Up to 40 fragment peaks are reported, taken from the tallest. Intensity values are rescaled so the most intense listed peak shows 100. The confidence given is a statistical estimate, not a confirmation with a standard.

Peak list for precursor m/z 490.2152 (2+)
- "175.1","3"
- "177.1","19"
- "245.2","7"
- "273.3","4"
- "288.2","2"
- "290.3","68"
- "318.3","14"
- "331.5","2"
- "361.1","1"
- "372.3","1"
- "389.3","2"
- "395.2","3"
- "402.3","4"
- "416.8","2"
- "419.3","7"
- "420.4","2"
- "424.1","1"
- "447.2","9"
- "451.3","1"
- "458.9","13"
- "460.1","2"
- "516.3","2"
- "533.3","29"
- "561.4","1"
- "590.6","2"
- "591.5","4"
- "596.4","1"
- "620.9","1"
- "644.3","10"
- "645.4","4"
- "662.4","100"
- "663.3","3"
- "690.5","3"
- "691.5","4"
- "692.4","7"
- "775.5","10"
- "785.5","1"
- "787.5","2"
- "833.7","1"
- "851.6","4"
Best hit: [Carbamidomethyl]-FLENEDR
Estimated probability: 0.70
Competing matches: anything else (confidence 0.30)
Measured neutral mass: 978.416 Da
Assignments:
- y5+, 662.4
- y2+ or a2+, 290.3
- y4+, 533.3
- a1+, 177.1
- b2+, 318.3
- y5-H2O+, 644.3
- y6+, 775.5
- b3+, 447.2
- y3-NH3+, 402.3
- y2-NH3+, 273.3
- b5+, 690.5
- y5+ isotope, 663.3
- y1+, 175.1
- y4-NH3+, 516.3

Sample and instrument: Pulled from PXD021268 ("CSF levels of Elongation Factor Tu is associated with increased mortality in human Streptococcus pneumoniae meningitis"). The sample analysed here came from Homo sapiens. The digestion used trypsin. Fragment spectra were generated by CID and measured on LTQ Orbitrap. Fragments were measured at unit resolution, so match them within 0.5 m/z.